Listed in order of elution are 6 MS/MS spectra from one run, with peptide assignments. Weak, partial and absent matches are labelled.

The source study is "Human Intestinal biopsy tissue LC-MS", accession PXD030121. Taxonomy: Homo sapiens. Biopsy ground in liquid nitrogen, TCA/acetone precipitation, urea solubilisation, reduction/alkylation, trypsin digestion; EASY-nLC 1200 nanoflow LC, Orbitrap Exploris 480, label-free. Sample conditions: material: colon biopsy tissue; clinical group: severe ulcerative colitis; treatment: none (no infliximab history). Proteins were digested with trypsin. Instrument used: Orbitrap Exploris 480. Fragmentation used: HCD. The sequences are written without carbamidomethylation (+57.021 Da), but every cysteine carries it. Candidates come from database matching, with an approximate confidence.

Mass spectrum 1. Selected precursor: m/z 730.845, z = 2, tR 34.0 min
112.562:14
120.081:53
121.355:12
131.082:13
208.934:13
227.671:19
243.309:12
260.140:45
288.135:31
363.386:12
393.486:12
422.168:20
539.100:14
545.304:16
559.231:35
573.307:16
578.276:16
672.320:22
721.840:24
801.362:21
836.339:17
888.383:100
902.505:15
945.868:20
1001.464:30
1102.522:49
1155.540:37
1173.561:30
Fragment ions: -
Proposed sequence: unknown

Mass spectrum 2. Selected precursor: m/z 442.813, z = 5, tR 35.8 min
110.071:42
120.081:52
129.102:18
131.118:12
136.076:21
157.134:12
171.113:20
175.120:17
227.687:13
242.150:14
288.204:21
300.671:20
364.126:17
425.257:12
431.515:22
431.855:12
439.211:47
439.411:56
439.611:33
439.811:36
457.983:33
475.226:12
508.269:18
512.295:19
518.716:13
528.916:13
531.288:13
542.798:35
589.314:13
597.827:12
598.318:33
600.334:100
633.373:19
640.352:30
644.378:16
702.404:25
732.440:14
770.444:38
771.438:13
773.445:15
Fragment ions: 175.120: y1 | 288.204: y2 | 425.257: y3 | 512.295: y4 | 640.352: y5 | 508.269: y8++ | 364.126: b3-H2O | 439.211: precursor-H2O^5 | 439.411: precursor-NH3^5 | 110.071: immonium H | 120.081: immonium F | 136.076: immonium Y | 439.611: precursor-NH3^5 13C | 439.811: precursor-NH3^5 13C2
Proposed sequence: EHDYRDEHLDFIQSHLR (0.90)
Chemical formula: C96H140N30O31; Residues the ladder does not order: E1-L9, D10-I12

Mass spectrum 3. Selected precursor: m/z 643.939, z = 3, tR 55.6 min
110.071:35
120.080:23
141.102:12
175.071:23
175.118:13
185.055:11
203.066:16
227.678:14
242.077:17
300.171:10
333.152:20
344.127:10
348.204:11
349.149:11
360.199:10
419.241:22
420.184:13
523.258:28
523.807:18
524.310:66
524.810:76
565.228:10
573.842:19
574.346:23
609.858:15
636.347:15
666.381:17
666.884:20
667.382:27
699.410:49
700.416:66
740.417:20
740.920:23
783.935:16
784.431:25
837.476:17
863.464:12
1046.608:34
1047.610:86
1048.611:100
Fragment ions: -
Proposed sequence: unknown

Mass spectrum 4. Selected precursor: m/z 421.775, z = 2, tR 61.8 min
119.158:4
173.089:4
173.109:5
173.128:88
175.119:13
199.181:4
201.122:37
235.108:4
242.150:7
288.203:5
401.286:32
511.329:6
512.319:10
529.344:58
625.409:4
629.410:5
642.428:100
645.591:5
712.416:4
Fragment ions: 175.119: y1 | 288.203: y2 | 401.286: y3 | 529.344: y4 | 642.428: y5 | 201.122: b2 | 512.319: y4-NH3 | 173.128: a2 | 242.150: internal-LQ
Proposed sequence: SLLQILR (0.90)
Chemical formula: C38H71N11O10; Residues the ladder does not order: S1-L2

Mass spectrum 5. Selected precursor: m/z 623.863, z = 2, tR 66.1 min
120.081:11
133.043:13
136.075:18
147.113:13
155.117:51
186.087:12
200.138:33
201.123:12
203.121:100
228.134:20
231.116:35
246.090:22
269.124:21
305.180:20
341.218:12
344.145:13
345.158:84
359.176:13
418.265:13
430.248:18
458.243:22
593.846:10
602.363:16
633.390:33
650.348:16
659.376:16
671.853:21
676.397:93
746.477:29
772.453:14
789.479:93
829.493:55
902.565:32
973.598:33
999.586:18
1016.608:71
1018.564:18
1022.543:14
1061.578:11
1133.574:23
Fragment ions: -
Proposed sequence: none found

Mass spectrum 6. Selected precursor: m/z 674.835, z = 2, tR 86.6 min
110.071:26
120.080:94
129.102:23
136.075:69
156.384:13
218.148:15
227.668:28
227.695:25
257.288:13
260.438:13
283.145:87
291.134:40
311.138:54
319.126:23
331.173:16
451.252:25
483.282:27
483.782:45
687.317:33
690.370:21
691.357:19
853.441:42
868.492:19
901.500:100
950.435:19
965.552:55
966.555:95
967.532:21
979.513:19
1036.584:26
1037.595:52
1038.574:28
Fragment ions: -
Proposed sequence: no reliable match